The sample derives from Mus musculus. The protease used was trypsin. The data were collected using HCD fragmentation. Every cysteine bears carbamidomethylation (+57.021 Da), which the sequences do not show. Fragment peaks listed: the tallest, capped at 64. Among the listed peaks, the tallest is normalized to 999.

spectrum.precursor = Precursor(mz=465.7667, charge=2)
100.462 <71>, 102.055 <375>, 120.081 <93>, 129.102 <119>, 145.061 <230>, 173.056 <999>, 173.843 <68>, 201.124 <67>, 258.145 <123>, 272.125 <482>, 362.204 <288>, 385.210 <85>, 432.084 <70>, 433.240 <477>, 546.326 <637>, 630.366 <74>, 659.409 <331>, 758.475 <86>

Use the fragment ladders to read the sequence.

The uncharged mass of the precursor at m/z 465.7667 (2+) is 929.519 Da.

The y series is read from the C-terminus and starts from water plus a proton (19.018):
y? 362.204: +343.186 = an unread stretch
y? 433.240: +71.036 = A
y? 546.326: +113.086 = L/I
y? 659.409: +113.083 = L/I
y? 758.475: +99.066 = V
From the last y ion to the whole peptide (MH+): 172.05 = a gap that may be D + G (this step gives no order)

The b ladder begins at 1.007 (a proton) and is read from the N-terminus:
b? 173.056: +172.049 = a gap that may be D + G (this step gives no order)
b? 272.125: +99.069 = V
b? 385.210: +113.085 = L/I

These singly charged ions give only part of the sequence: [172.049]VLLA[343.186]. L is written for L/I.

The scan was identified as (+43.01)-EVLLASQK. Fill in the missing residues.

Gap 172.049 -> (+43.01)-E (172.048)
Gap 343.186 -> SQK (343.186)
Total: 929.518 Da calculated, 929.519 Da from the precursor.

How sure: strong, 90%
Fragment assignments:
y3+ 362.204
y4+ 433.240
y5+ 546.326
y6+ 659.409
y7+ 758.475
b1+ 173.056
b2+ 272.125
b3+ 385.210
y1-H2O+ 129.102
y2-NH3+ 258.145
a1+ 145.061
E immonium 102.055